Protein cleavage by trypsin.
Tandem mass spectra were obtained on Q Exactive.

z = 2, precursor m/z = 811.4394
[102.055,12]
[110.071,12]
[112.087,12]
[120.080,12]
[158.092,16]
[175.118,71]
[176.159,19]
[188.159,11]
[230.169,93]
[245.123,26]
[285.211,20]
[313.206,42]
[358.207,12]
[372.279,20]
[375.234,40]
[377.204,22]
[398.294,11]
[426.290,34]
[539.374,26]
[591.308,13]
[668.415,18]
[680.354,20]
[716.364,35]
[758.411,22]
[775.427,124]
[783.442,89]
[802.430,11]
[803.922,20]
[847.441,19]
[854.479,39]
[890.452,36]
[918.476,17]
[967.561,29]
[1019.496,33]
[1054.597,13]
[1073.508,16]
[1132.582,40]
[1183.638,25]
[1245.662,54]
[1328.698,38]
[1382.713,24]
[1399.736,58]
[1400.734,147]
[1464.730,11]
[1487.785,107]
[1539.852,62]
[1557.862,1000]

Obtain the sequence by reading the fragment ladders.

Neutral precursor mass: 1620.864 Da, from m/z 811.4394 at charge 2+.

From a start of water plus a proton (19.018), the y ions read from the C-terminal end:
y1 175.118: +156.100 = R
y3 375.234: +200.116 = perhaps L/I + S, or T + V (order unknown)
y5 591.308: +216.074 = perhaps D + T, or E + S (order unknown)
y7 775.427: +184.119 = perhaps A + L/I (order unknown)
y8 890.452: +115.025 = D
y9 1019.496: +129.044 = E
y10 1132.582: +113.086 = L/I
y11 1245.662: +113.080 = L/I
How far from the last y ion to MH+? 376.21 = M(+15.99) with the terminal +229.16

b ladder as read from the N-terminus, with a proton (1.007) as the base:
b1 377.204: +376.197 = M(+15.99) with the terminal +229.16
b ion 847.441: +470.237 = an unassigned stretch
b ion 918.476: +71.035 = A

From b 918.476, y 591.308 and the neutral mass: 113.09 = L/I

These singly charged ions give only part of the sequence: [+229.1629]-M[+15.9949]LLEDAL{216.074}{200.116}R. L is written for L/I.

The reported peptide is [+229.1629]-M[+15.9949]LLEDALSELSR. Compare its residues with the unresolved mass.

216.074: SE, 216.075 by calculation
200.116: LS, 200.116 by calculation
The peptide's calculated mass is 1620.860 Da.

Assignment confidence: almost certain, 99%
Peaks accounted for:
ion	m/z
imm(E)	102.055
imm(R-NH3)	112.087
y1-NH3	158.092
y1	175.118
intact tag	230.169
y2-NH3	245.123
y3-NH3	358.207
y3	375.234
b1	377.204
b2-CH4SO	426.290
b3-CH4SO	539.374
y5	591.308
b4-CH4SO	668.415
y7	775.427
b5-CH4SO	783.442
parent-H2O²⁺	802.430
b5	847.441
b6-CH4SO	854.479
y8	890.452
b6	918.476
b7-CH4SO	967.561
y9	1019.496
b8-CH4SO	1054.597
y10	1132.582
b9-CH4SO	1183.638
y11	1245.662